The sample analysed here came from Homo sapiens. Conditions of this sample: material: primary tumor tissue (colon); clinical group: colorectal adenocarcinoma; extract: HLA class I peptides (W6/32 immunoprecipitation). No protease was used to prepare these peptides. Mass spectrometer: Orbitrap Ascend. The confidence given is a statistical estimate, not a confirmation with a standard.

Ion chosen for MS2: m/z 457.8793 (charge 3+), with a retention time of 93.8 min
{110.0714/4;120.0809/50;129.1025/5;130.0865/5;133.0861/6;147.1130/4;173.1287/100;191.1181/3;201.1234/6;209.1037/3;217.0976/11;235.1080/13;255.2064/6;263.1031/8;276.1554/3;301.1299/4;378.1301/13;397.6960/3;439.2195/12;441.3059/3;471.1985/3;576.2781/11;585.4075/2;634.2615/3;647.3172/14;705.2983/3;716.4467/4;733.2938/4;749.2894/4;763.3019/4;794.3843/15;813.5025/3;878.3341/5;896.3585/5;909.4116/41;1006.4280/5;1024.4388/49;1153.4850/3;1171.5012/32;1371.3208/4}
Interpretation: SIFDDFAHYEK
Estimated confidence: near certain, 99%
Modifications: none | Precursor error: +1.3 ppm | Matched intensity: 85% | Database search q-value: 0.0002 | Measured neutral mass: 1370.616 Da | Order not shown by the fragments: S1-I2
Assignments: y(1)+ 147.1130, y(2)+ 276.1554, y(3)+ 439.2195, y(4)+ 576.2781, y(5)+ 647.3172, y(6)+ 794.3843, y(6)++ 397.6960, y(7)+ 909.4116, y(8)+ 1024.4388, y(9)+ 1171.5012, b(2)+ 201.1234, y(1)-H2O+ 129.1025, y(1)-NH3+ 130.0865, y(8)-H2O+ 1006.4280, a(2)+ 173.1287, internal AH 209.1037, internal FD-CO 235.1080, internal FD 263.1031, internal HY 301.1299, internal FDD 378.1301, internal DFAH 471.1985, Imm-H 110.0714, Imm-F 120.0809